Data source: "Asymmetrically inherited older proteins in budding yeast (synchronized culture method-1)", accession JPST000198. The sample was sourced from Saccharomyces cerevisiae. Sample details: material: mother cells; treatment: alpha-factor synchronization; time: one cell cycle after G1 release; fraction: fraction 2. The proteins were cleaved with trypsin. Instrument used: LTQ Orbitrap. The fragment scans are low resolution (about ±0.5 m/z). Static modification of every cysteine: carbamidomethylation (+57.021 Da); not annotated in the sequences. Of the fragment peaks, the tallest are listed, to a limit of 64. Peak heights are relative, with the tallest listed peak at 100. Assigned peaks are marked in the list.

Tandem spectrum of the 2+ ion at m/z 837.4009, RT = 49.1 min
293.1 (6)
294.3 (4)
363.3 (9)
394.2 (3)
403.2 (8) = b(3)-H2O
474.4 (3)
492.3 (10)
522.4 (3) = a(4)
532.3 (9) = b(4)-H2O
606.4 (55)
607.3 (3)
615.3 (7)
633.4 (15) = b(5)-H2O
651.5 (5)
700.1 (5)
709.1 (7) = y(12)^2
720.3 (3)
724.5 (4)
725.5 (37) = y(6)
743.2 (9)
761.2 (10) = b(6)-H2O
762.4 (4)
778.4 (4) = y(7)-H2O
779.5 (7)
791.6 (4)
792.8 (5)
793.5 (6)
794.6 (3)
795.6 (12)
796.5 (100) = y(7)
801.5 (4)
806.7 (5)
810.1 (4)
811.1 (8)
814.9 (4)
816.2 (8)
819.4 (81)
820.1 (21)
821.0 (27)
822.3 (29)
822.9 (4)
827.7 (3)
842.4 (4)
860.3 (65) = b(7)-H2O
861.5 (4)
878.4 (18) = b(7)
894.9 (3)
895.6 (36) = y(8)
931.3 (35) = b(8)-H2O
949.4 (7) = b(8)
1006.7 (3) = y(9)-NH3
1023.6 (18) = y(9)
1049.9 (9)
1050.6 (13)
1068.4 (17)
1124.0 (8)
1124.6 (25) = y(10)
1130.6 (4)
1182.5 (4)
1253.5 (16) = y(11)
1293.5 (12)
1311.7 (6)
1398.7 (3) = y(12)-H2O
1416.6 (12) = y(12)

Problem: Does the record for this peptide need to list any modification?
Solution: Yes, report a heavy SILAC label on K14.

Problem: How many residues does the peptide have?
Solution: 14 amino acid residues.

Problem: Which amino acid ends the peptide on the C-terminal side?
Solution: The residue is lysine (K).

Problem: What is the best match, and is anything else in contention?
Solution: EQYETQVALNESEK[+6.0201]
Estimated confidence: high